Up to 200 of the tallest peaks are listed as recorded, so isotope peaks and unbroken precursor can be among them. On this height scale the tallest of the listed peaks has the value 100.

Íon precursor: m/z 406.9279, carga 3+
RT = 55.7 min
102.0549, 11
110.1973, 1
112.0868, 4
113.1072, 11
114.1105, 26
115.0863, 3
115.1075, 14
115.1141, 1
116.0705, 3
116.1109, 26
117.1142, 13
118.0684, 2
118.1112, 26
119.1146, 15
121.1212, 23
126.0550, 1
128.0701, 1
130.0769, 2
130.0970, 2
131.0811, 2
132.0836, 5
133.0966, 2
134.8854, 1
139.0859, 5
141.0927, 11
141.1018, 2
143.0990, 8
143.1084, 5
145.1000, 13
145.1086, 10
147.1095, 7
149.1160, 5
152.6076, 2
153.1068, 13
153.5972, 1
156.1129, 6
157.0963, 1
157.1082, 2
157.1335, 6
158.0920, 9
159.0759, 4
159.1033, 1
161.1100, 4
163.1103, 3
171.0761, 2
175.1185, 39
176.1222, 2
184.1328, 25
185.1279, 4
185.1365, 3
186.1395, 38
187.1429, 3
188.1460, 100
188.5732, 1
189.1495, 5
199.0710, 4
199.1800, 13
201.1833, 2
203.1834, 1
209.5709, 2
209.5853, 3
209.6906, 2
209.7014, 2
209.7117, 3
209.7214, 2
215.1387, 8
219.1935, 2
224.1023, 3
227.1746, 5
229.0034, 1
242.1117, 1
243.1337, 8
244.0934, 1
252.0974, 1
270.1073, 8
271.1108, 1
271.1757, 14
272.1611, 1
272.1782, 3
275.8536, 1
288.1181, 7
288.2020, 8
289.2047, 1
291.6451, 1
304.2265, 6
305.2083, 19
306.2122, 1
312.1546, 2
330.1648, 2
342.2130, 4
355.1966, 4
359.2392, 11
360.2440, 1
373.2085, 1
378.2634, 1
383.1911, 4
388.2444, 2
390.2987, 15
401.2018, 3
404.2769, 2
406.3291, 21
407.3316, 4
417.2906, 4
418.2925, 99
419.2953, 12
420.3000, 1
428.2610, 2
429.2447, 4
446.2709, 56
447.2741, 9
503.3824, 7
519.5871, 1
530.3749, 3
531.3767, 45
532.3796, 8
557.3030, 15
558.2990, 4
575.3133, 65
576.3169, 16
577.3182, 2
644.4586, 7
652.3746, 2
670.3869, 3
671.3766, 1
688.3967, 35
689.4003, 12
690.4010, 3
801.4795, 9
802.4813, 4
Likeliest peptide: [iTRAQ8plex]-ILLESAIR (confidence 99%)
Modified residues: an iTRAQ 8-plex tag on the N-terminus; Precursor error: -2.6 ppm; Share of listed intensity explained: 65%; Cleavages seen: 7 of 7; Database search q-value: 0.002; Measured neutral mass: 1217.762 Da; Order taken from the database: none
Ion assignments: 175.1185 [y1], 288.2020 [y2], 359.2392 [y3], 446.2709 [y4], 575.3133 [y5], 688.3967 [y6], 801.4795 [y7], 418.2925 [b1], 531.3767 [b2], 644.4586 [b3], 157.1082 [y1-H2O], 158.0920 [y1-NH3], 271.1757 [y2-NH3], 342.2130 [y3-NH3], 428.2610 [y4-H2O], 429.2447 [y4-NH3], 557.3030 [y5-H2O], 670.3869 [y6-H2O], 671.3766 [y6-NH3], 390.2987 [a1], 503.3824 [a2], 131.0811 [internal SA-CO], 157.1335 [internal AI-CO], 159.0759 [internal SA], 185.1279 [internal AI], 199.1800 [internal LL-CO], 215.1387 [internal LE-CO], 227.1746 [internal LL], 243.1337 [internal LE], 270.1073 [internal ESA-H2O], 272.1611 [internal SAI], 288.1181 [internal ESA], 312.1546 [internal LES-H2O], 330.1648 [internal LES], 401.2018 [internal LESA], 102.0549 [imm(E)], 112.0868 [imm(R-NH3)], 113.1072 [tag reporter], 114.1105 [tag reporter], 115.1075 [tag reporter], 115.1141 [tag reporter], 116.1109 [tag reporter], 117.1142 [tag reporter], 118.1112 [tag reporter], 119.1146 [tag reporter], 121.1212 [tag reporter], 176.1222 [y1 M+1], 271.1108 [internal ESA-H2O M+1], 272.1782 [y2-NH3 M+1], 289.2047 [y2 M+1], 360.2440 [y3 M+1], 419.2953 [b1 M+1], 420.3000 [b1 M+2], 447.2741 [y4 M+1], 532.3796 [b2 M+1], 576.3169 [y5 M+1], 577.3182 [y5 M+2], 689.4003 [y6 M+1], 690.4010 [y6 M+2], 802.4813 [y7 M+1]

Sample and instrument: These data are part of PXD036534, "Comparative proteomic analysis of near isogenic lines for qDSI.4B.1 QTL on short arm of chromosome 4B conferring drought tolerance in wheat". Source organism: Triticum aestivum. Recorded for this sample: strain: near-isogenic line pair qDSI.4B.1-8; material: flag leaf; time: 7 days after anthesis; fraction: 8. Enzyme: trypsin. The data come from Q Exactive HF.